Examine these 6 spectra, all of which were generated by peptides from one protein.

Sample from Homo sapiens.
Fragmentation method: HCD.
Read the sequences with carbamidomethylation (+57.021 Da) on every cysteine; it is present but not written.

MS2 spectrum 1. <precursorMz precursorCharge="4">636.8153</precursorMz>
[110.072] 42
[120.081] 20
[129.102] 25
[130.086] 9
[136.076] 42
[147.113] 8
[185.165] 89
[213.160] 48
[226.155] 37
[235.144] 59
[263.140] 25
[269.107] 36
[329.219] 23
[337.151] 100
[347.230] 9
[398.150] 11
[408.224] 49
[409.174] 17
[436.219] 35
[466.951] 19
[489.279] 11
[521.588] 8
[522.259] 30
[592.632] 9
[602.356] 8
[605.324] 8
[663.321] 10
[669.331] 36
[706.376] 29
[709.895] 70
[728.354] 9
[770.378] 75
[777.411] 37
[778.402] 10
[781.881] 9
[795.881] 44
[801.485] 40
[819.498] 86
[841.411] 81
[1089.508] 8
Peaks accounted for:
a(2) 185.165
y(7) 841.411
y(6) 770.378
b(2) 213.160
b(13)^2 795.881
immonium Y 136.076
immonium H 110.072
y(7)-CH4SO 777.411
y(5) 669.331
int(MH) 269.107
y(4) 522.259
y(6)-CH4SO 706.376
y(1)-H2O 129.102
immonium F 120.081
y(3) 409.174
int(MHE) 398.150
b(11)^2 663.321
y(1)-NH3 130.086
y(1) 147.113
b(9) 1089.508
Call: VIMHETSQYHVQHLATFIM(+15.99)DK
Reliability: 99%

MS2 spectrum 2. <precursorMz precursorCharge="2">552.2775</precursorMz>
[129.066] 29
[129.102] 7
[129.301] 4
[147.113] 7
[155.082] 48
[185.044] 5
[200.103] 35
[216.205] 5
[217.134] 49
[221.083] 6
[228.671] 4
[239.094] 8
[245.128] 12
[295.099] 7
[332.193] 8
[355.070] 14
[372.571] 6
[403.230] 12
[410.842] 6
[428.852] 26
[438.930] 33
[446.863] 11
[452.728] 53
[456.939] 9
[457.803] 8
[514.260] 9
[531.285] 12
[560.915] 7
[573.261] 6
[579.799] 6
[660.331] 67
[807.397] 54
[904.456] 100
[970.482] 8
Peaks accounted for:
y(8) 904.456
y(6) 660.331
y(7) 807.397
y(8)^2 452.728
int(PF-CO) 217.134
b(3) 200.103
b(2) 129.066
y(4) 403.230
int(PF) 245.128
y(5) 531.285
y(5)-NH3 514.260
y(3) 332.193
y(1)-H2O 129.102
y(1) 147.113
b(6) 573.261
Call: AGAPFEQAGQK
Reliability: 99%

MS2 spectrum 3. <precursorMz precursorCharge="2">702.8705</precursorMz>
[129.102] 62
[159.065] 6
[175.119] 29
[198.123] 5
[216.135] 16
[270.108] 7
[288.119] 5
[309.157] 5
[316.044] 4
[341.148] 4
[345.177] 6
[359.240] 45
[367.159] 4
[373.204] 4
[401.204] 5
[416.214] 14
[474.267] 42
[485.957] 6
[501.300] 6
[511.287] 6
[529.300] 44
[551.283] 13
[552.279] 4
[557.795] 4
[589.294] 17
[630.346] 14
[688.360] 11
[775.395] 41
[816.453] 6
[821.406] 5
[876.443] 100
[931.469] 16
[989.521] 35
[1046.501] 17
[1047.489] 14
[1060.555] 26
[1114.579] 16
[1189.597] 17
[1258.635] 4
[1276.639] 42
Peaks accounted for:
y(8) 876.443
y(3) 359.240
b(5) 529.300
y(12) 1276.639
y(4) 474.267
y(7) 775.395
y(9) 989.521
y(1) 175.119
y(10) 1060.555
b(10) 1046.501
y(11) 1189.597
y(5) 589.294
b(9) 931.469
b(2) 216.135
b(4) 416.214
b(6) 630.346
y(6) 688.360
int(SEA-H2O) 270.108
b(3) 345.177
b(5)-H2O 511.287
a(5) 501.300
b(8) 816.453
b(2)-H2O 198.123
int(SEA) 288.119
int(SEAI) 401.204
y(12)-H2O 1258.635
Call: KSEAITSVDDAIR
Reliability: 99%

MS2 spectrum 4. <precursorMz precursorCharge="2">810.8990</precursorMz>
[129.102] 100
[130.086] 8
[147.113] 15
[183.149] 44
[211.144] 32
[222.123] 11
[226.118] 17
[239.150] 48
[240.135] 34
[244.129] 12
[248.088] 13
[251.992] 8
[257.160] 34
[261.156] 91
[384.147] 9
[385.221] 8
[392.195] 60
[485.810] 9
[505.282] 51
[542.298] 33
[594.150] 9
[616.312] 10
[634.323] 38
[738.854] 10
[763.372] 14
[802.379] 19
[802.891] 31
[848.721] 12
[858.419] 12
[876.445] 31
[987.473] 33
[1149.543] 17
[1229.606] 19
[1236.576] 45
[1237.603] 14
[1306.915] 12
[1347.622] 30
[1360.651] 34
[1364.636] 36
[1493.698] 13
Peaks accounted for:
y(1)-H2O 129.102
y(2) 261.156
y(3) 392.195
y(4) 505.282
b(2)-H2O 239.150
y(11) 1236.576
y(5) 634.323
y(12) 1364.636
b(2)-NH3 240.135
b(2) 257.160
b(12) 1360.651
b(9) 987.473
y(7) 876.445
y(12)-NH3 1347.622
prec-NH3^2 802.379
b(11) 1229.606
y(10) 1149.543
y(1) 147.113
y(6) 763.372
b(8) 858.419
y(2)-NH3 244.129
b(6) 616.312
b(3) 385.221
y(1)-NH3 130.086
Call: KQQSGSELEELMNK
Reliability: 99%

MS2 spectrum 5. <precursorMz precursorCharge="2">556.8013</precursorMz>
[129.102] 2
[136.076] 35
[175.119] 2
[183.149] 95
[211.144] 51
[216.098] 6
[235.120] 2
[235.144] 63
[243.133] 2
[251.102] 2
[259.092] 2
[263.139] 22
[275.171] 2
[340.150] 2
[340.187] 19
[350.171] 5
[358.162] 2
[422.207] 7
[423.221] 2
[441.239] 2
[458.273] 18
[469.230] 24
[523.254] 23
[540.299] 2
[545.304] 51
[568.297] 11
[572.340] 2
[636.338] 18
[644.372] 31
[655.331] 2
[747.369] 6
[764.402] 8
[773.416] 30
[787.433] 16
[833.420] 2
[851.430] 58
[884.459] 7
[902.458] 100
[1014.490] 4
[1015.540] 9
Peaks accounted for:
y(8) 902.458
a(2) 183.149
b(2) 211.144
y(5) 545.304
y(6) 644.372
y(7) 773.416
b(4) 469.230
b(3) 340.187
y(4) 458.273
b(5) 568.297
y(9) 1015.540
y(1) 175.119
a(5) 540.299
b(6) 655.331
int(IE) 243.133
int(EEV) 358.162
int(EEV-H2O) 340.150
int(EE) 259.092
Call: PIEEVSPVSR
Reliability: 99%
Likely interfering peptide: VYSQLTM(+15.99)QK, charge 2, m/z 557.28; its peaks: b(2) 263.139, y(2) 275.171, b(3) 350.171, y(3) 422.207, y(4) 523.254, y(5) 636.338, y(6) 764.402, y(7) 851.430, y(8) 1014.490

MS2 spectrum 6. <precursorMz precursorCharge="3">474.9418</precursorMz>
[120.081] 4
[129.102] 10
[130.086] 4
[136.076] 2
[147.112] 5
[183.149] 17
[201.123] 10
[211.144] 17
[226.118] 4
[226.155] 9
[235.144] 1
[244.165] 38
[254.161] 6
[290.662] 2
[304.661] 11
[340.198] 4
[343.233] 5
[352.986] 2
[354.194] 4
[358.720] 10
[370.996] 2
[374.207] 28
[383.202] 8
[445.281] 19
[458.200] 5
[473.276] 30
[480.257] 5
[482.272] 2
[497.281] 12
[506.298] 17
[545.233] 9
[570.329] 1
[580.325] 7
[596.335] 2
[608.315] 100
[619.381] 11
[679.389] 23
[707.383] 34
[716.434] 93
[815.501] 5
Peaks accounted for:
b(5) 608.315
y(6) 716.434
y(2) 244.165
b(6) 707.383
int(VPLY) 473.276
int(PLY) 374.207
a(6) 679.389
int(PL) 211.144
y(4) 506.298
int(PL-CO) 183.149
b(5)^2 304.661
y(5) 619.381
y(6)^2 358.720
y(1)-H2O 129.102
y(2)-H2O 226.155
b(3) 383.202
b(2) 254.161
y(3) 343.233
y(1) 147.112
y(7) 815.501
b(4) 480.257
int(PQ) 226.118
b(6)^2 354.194
y(1)-NH3 130.086
immonium Y 136.076
int(PLYVP) 570.329
Call: PREPQVPLYVPK
Reliability: 99%

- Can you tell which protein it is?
  Epidermal growth factor receptor kinase substrate 8-like protein 2 (EPS8L2, Q9H6S3).

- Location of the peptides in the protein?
  VIMHETSQYHVQHLATFIMDK (44-64), KSEAITSVDDAIR (64-76), PREPQVPLYVPK (407-418), PIEEVSPVSR (444-453), AGAPFEQAGQK (554-564), KQQSGSELEELMNK (690-703).

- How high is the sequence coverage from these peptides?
  80 of 715 residues (11%).